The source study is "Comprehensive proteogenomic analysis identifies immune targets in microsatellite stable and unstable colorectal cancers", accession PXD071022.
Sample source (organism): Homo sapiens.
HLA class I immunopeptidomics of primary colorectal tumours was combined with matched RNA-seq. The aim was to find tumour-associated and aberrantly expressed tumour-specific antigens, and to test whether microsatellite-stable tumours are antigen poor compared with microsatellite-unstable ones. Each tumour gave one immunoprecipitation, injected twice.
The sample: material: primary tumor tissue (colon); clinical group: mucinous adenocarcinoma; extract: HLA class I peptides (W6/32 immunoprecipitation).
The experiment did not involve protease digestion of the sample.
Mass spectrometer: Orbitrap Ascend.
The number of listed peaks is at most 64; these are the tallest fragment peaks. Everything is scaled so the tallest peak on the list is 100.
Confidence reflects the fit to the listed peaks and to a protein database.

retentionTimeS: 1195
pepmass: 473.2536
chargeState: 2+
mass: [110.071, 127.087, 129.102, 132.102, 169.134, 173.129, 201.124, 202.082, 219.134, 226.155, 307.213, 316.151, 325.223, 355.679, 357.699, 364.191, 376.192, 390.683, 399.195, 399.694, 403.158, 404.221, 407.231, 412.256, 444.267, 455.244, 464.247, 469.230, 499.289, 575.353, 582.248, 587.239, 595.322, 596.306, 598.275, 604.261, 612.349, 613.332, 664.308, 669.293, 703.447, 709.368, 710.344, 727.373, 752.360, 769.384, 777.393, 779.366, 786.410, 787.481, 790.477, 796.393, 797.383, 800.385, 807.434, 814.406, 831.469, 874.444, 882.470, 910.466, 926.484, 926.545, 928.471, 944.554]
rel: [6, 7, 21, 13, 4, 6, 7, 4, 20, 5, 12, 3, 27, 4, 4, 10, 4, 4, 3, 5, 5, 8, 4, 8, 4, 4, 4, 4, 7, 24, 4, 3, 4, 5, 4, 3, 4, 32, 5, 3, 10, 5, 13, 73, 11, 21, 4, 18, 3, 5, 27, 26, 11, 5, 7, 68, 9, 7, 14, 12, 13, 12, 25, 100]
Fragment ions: 132.102 y_1, 219.134 y_2, 226.155 b_2, 325.223 b_3, 412.256 b_4, 499.289 b_5, 613.332 b_6, 727.373 b_7, 364.191 b_7++, 814.406 b_8, 201.124 y_2-H2O, 316.151 y_3-NH3, 604.261 y_6-NH3, 800.385 y_8-NH3, 307.213 b_3-H2O, 595.322 b_6-H2O, 596.306 b_6-NH3, 709.368 b_7-H2O, 710.344 b_7-NH3, 355.679 b_7-NH3++, 796.393 b_8-H2O, 797.383 b_8-NH3, 399.195 b_8-NH3++, 786.410 a_8, 464.247 parent-H2O++, 202.082 SN internal, 403.158 SSNN internal
Interpretation: KPVSSNNSL (prob. 99%)
Modifications: none
Elemental formula: C39H68N12O15
Calculated mass: 944.4927 Da
Mass error: -0.1 ppm
Intensity explained: 47%
Bond coverage: 7 of 8
Protein match: Germinal-center associated nuclear protein (MCM3AP, O60318)
Residues: 211-219
Order taken from the database: K1-P2